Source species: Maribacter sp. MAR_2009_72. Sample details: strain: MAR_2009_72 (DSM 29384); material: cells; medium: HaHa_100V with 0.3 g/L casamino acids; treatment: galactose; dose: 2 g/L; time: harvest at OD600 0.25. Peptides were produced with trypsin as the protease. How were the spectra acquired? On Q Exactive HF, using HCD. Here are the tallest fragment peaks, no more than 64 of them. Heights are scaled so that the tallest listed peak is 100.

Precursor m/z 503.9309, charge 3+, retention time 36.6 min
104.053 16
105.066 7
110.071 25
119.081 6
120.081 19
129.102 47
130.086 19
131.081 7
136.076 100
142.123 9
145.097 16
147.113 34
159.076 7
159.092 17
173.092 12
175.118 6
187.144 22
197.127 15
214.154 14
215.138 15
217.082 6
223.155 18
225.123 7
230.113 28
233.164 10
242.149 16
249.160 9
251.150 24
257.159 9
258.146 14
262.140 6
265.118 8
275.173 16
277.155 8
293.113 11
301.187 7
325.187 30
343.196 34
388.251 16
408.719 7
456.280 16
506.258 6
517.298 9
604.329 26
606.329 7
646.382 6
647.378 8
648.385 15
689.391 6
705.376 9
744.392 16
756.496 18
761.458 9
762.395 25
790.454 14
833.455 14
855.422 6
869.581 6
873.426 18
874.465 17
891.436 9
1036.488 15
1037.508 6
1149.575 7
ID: ITQIYEGTSEIQK, probability 99%
PTMs: none
Mass error: -0.9 ppm
Explained intensity: 65%
Bond coverage: 11 of 12
Order taken from the database: I1-T2
Marked peaks: y1-H2O = 129.102 | y1-NH3 = 130.086 | int. GT-CO = 131.081 | imm. Y = 136.076 | y1 = 147.113 | int. GT = 159.076 | a2 = 187.144 | b2-H2O = 197.127 | int. QI-CO = 214.154 | b2 = 215.138 | int. SE = 217.082 | int. TQ = 230.113 | int. QI = 242.149 | int. IY-CO = 249.160 | y2-H2O = 257.159 | y2-NH3 = 258.146 | int. YE-CO = 265.118 | y2 = 275.173 | int. IY = 277.155 | int. YE = 293.113 | b3-H2O = 325.187 | b3 = 343.196 | y3 = 388.251 | b4 = 456.280 | int. TQIY = 506.258 | y4 = 517.298 | y5 = 604.329 | y6 = 705.376 | y7-H2O = 744.392 | y7 = 762.395 | y8-H2O = 873.426 | y8 = 891.436 | y9-H2O = 1036.488 | y10-H2O = 1149.575